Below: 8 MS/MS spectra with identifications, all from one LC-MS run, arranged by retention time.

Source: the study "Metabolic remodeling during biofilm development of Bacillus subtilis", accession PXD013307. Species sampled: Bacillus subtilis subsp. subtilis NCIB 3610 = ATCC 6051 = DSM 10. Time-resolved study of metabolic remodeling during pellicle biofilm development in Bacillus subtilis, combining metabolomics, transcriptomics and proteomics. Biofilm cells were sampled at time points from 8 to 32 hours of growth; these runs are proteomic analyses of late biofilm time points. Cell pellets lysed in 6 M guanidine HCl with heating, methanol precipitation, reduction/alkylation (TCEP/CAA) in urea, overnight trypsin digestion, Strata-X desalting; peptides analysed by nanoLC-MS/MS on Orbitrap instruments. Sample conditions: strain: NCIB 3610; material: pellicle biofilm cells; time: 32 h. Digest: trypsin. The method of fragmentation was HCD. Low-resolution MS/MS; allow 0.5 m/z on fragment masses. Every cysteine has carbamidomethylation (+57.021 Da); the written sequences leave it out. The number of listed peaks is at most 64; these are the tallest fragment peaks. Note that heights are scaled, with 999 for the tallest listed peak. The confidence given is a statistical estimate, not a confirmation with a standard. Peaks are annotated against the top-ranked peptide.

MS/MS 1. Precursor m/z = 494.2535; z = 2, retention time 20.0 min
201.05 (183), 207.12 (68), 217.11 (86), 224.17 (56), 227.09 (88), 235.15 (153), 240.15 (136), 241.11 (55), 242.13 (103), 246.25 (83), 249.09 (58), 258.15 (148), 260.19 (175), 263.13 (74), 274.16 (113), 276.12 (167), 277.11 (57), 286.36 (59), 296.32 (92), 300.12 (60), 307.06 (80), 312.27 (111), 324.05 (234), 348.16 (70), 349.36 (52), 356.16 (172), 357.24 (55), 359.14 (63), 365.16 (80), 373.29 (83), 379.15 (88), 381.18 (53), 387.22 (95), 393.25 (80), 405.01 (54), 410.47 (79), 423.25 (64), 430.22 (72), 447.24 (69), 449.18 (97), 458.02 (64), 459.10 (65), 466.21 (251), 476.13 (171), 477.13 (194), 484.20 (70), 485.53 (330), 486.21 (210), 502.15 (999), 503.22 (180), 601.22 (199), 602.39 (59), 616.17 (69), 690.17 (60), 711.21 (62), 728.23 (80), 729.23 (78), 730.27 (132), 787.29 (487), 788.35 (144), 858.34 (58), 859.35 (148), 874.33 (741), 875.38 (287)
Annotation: y2 = 276.12, y3 = 405.01, y4 = 502.15, y5 = 601.22, y6 = 730.27, y7 = 787.29, y8 = 874.33, b2 = 201.05, b3 = 258.15, b5 = 486.21, y4-H2O = 484.20, b3-H2O = 240.15, a4 = 359.14, parent-H2O^2 = 485.53, y4 iso1 = 503.22, y5 iso1 = 602.39, y7 iso1 = 788.35, y8 iso1 = 875.38
Match: ISGEVPEEK
Certainty: 0.99
Source protein: ESX secretion system protein YueB (yueB, O32101) | Species: Bacillus subtilis | Precursor neutral mass: 986.492 Da | Residues the ladder does not order: E8-K9

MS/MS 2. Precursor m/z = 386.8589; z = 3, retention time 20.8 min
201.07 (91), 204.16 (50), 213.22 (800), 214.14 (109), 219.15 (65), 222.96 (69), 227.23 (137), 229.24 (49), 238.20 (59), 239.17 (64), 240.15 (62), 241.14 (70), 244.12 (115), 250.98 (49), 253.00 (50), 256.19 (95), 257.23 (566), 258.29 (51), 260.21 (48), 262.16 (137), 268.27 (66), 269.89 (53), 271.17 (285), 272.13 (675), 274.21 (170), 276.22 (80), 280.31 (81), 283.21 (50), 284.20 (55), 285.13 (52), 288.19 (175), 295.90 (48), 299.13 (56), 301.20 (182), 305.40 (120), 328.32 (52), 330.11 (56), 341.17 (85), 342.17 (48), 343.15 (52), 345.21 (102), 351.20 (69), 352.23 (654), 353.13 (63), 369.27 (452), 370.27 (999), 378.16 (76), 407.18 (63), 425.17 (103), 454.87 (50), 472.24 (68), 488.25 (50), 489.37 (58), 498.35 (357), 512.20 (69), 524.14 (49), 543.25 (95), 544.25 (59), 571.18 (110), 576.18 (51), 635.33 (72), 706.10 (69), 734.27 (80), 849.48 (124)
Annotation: y2 = 262.16, y3 = 425.17, y3^2 = 213.22, y4 = 524.14, y5^2 = 328.32, y7^2 = 454.87, y8^2 = 498.35, b2 = 250.98, b5 = 635.33, b6 = 734.27
Match: YSRPMVYDK
Certainty: 0.99
Source protein: SPbeta prophage-derived uncharacterized lipoprotein YokB (yokB, O32005) | Species: Bacillus subtilis | Precursor neutral mass: 1157.555 Da | Residues the ladder does not order: R3-P4, D8-K9

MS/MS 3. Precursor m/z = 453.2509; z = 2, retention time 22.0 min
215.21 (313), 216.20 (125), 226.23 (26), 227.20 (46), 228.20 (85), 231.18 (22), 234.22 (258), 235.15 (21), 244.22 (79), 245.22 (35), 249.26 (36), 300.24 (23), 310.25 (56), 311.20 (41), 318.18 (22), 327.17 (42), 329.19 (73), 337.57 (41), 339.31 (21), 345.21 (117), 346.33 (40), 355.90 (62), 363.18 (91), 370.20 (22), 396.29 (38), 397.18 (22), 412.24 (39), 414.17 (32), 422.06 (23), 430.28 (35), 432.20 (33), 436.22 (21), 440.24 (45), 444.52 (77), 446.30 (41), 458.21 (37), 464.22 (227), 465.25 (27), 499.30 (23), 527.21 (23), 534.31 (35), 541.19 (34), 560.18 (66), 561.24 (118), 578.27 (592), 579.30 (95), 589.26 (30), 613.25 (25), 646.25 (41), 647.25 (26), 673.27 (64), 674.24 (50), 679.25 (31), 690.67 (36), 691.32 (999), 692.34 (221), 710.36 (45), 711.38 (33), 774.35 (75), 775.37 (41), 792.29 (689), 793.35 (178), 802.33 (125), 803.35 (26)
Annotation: y2 = 234.22, y3 = 363.18, y4 = 464.22, y5 = 578.27, y6 = 691.32, y7 = 792.29, b2 = 215.21, y3-H2O = 345.21, y4-H2O = 446.30, y5-NH3 = 561.24, y7-H2O = 774.35, b3-H2O = 310.25, a3 = 300.24, y4 iso1 = 465.25, y5 iso1 = 579.30, y6 iso1 = 692.34, y7 iso1 = 793.35
Match: LTINTESK
Certainty: 0.99
Source protein: Teichuronic acid biosynthesis protein TuaF (tuaF, O32269) | Species: Bacillus subtilis | Precursor neutral mass: 904.487 Da | Residues the ladder does not order: S7-K8

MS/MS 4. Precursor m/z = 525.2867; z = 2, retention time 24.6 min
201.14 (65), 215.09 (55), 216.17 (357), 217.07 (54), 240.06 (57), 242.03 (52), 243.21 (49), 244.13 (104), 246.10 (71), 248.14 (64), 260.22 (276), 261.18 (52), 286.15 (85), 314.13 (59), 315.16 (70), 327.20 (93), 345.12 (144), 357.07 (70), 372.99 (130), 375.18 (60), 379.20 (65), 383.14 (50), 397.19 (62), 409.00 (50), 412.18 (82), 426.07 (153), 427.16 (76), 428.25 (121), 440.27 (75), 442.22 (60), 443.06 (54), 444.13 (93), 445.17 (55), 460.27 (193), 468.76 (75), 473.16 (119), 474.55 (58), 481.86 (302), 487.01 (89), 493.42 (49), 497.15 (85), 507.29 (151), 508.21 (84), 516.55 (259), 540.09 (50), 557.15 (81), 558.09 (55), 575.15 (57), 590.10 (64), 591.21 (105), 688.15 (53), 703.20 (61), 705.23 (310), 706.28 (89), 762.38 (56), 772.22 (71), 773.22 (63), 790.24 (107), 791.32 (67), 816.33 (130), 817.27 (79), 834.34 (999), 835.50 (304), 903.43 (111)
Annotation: y2 = 260.22, y3 = 372.99, y4 = 460.27, y5 = 591.21, y6 = 705.23, y7 = 834.34, y8^2 = 481.86, b2 = 216.17, b3 = 345.12, b5 = 590.10, b7 = 790.24, b8 = 903.43, y2-H2O = 242.03, y7-H2O = 816.33, b3-H2O = 327.20, b7-H2O = 772.22, parent-H2O^2 = 516.55, y6 iso1 = 706.28, b7 iso1 = 791.32, y7 iso1 = 835.50
Match: SKENMSLLK
Certainty: 0.99
Source protein: 3-oxo-glucose-6-phosphate:glutamate aminotransferase (ntdA, O07566) | Species: Bacillus subtilis | Precursor neutral mass: 1048.559 Da | Residues the ladder does not order: none

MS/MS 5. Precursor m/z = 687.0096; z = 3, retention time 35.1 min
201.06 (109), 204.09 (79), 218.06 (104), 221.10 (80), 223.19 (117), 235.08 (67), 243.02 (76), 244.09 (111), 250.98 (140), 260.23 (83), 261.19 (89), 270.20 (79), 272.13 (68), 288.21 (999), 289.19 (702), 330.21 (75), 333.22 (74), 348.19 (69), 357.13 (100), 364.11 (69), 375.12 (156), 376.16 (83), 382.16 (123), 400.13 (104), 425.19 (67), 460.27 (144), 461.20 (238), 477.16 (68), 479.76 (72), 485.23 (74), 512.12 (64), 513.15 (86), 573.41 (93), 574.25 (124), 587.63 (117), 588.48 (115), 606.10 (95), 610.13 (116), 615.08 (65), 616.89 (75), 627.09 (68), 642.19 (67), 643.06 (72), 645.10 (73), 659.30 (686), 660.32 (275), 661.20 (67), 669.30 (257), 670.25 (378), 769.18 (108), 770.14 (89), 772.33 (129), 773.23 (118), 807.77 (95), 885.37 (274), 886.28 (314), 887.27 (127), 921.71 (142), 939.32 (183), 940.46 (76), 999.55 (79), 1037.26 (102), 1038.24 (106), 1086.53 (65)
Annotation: y2 = 288.21, y3 = 425.19, y5 = 659.30, y5^2 = 330.21, y6 = 772.33, y7 = 885.37, y10^2 = 616.89, y13^2 = 807.77, y15^2 = 921.71, b2 = 218.06, b9 = 1037.26, b10^2 = 587.63, b15^2 = 886.28, y2-H2O = 270.20, y5-NH3 = 642.19, y5 iso1 = 660.32
Match: GCPMHEDPLHLIPHHLR
Certainty: 0.99
Source protein: ATP-dependent protease PrkA (prkA, P39134) | Species: Bacillus subtilis | Precursor neutral mass: 2058.007 Da | Residues the ladder does not order: G1-C2, P3-M4, H5-D7, P8-L9, P13-H14, L16-R17

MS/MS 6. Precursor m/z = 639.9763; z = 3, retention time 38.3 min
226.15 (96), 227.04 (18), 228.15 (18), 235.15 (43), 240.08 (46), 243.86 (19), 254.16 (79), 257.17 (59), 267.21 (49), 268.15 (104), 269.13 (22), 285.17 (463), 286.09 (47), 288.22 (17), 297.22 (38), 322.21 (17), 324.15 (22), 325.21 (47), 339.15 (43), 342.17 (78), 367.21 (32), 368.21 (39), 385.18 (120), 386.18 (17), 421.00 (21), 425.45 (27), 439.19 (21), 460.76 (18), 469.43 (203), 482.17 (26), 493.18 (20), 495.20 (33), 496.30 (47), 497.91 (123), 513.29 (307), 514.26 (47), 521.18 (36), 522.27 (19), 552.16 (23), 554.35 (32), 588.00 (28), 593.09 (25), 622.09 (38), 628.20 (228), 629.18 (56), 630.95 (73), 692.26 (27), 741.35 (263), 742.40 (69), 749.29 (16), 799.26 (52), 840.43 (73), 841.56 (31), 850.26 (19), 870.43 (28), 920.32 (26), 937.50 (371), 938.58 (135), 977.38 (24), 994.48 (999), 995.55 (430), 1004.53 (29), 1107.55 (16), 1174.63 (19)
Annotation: y3 = 439.19, y6 = 799.26, y7 = 870.43, b4 = 385.18, b7 = 692.26, b9 = 920.32, b4-H2O = 367.21, b4 iso1 = 386.18
Match: TPDAHAVIDQACSLTYR
Certainty: 0.90
Source protein: Plipastatin synthase subunit D (ppsD, P94459) | Species: Bacillus subtilis | Precursor neutral mass: 1916.907 Da | Residues the ladder does not order: T1-A4, H5-V7, I8-D9, C12-L14, T15-R17

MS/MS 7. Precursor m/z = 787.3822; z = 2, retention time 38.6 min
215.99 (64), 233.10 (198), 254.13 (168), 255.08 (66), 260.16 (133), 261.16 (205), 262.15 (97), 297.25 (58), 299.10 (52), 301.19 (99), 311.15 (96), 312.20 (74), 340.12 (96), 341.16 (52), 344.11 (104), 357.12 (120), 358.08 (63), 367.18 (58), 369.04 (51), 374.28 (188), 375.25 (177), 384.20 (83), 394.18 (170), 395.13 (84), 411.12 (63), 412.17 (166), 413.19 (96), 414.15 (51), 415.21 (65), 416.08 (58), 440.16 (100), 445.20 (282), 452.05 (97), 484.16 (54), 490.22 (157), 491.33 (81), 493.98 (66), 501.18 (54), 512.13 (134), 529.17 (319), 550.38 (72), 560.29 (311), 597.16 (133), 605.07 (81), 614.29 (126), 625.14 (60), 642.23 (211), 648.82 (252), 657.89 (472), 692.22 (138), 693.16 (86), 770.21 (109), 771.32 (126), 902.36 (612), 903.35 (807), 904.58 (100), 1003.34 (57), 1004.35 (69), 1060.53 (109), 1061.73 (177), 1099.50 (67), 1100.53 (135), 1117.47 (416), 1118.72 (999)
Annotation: y2 = 262.15, y4 = 490.22, y6 = 692.22, y8 = 902.36, y9 = 1003.34, y10 = 1060.53, y11 = 1117.47, b2 = 261.16, y11-H2O = 1099.50, y11-H2O^2 = 550.38, b3-H2O = 340.12, a2 = 233.10
Match: EMPVGGTPISDDLSR
Certainty: 0.99
Source protein: Spore germination protein GerM (gerM, P39072) | Species: Bacillus subtilis | Precursor neutral mass: 1572.750 Da | Residues the ladder does not order: E1-M2, P3-V4, P8-I9, S10-D11, D12-L13, S14-R15

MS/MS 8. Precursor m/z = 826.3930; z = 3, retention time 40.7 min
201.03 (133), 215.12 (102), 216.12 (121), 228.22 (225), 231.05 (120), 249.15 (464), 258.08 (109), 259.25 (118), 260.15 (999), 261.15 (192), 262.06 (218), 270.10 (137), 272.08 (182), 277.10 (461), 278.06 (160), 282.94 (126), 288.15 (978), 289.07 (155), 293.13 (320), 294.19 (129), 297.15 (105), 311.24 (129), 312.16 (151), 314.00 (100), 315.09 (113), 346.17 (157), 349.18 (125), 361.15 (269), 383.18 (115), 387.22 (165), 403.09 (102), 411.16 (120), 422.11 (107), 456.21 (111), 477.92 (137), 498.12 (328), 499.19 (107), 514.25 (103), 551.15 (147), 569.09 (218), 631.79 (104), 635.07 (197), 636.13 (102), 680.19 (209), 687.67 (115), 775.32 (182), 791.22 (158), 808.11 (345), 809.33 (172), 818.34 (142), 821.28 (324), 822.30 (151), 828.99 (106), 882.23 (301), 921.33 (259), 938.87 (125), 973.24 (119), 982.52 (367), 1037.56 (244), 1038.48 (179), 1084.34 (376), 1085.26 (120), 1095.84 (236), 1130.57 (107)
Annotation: y2 = 262.06, y3 = 361.15, y4 = 498.12, y5 = 635.07, y6 = 821.28, y6^2 = 411.16, y9 = 1130.57, y15^2 = 882.23, y16^2 = 938.87, y19^2 = 1095.84, b2 = 288.15, b3 = 387.22, b15^2 = 828.99, b2-H2O = 270.10, a2 = 260.15, y4 iso1 = 499.19, y5 iso1 = 636.13, y6 iso1 = 822.30
Match: TWVQSILTDESSGHDWHHVSR
Certainty: 0.99
Source protein: Uncharacterized protein YpgQ (ypgQ, P54168) | Species: Bacillus subtilis | Precursor neutral mass: 2476.157 Da | Residues the ladder does not order: T1-W2, Q4-S5, L7-S12, G13-D15, S20-R21